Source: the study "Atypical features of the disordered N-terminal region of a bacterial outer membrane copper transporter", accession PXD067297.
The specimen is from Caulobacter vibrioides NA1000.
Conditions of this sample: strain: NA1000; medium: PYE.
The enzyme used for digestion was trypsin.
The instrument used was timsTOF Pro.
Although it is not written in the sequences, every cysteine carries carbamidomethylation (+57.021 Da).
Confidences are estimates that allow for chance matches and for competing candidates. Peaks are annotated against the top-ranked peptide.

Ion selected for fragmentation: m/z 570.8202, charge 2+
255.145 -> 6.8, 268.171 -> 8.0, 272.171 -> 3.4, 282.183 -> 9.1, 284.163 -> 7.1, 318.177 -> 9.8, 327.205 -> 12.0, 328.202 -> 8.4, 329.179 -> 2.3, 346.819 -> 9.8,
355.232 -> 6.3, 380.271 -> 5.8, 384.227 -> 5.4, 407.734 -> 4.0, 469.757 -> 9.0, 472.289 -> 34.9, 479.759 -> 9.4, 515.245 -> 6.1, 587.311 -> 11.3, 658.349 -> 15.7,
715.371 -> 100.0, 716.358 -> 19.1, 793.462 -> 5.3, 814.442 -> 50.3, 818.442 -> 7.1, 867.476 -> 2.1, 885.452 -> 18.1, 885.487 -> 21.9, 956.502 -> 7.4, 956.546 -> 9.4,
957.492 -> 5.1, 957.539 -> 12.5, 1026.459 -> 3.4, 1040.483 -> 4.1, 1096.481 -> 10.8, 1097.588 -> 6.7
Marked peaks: y2-NH3 (255.15) | y2 (272.17) | b4 (327.21) | internal LAAV (355.23) | y10-H2O++ (469.76) | y4 (472.29) | y5 (587.31) | y6 (658.35) | y7 (715.37) | y8 (814.44) | y9-H2O (867.48) | y9 (885.49) | y10 (956.50)
Top hit: ALAAVGADLSPR
Conf.: 0.50
Alternative assignments: AIAAVGADLSPR (0.50)
Mass alone cannot separate the I and L versions.
Precursor neutral mass: 1139.626 Da